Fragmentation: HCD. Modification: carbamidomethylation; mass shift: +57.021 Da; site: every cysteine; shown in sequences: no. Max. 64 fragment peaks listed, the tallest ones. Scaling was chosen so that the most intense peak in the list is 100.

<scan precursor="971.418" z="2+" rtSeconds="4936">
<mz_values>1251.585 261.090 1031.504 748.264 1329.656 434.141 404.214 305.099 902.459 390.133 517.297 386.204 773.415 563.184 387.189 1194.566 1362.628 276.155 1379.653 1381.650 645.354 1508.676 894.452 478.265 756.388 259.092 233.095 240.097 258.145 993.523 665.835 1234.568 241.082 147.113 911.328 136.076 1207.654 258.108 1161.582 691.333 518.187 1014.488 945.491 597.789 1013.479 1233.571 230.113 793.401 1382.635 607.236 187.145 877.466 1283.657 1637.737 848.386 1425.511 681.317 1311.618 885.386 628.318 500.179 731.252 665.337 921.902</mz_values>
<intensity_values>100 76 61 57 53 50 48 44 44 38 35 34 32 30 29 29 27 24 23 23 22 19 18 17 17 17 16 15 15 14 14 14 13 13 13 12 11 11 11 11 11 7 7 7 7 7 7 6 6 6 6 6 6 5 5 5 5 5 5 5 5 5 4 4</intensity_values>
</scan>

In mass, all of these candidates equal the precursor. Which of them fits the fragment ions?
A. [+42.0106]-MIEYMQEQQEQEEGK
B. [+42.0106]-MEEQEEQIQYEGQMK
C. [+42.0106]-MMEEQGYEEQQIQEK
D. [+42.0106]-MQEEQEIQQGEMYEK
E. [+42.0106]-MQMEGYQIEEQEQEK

C
In terms of matched b and y ions, the counts are 1 for A, 2 for B, 19 for C, 3 for D and 3 for E.

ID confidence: very strong
Annotated peaks: y10 (1251.585), internal ME (261.090), y8 (1031.504), b6 (748.264), b3 (434.141), y3 (404.214), b2 (305.099), y7 (902.459), internal MEE (390.133), y4 (517.297), y3-H2O (386.204), y6 (773.415), b4 (563.184), y3-NH3 (387.189), y9 (1194.566), y11-NH3 (1362.628), y2 (276.155), y11 (1379.653), y5 (645.354), y12 (1508.676), y6-NH3 (756.388), internal EE (259.092), internal ME-CO (233.095), internal EQ-H2O (240.097), y2-H2O (258.145), y10-NH3 (1234.568), internal EE-H2O (241.082), y1 (147.113), b7 (911.328), imm Y (136.076), internal EQ (258.108), y9²⁺ (597.789), y10-H2O (1233.571), internal EQ-CO (230.113), y13 (1637.737), y11-H2O²⁺ (681.317)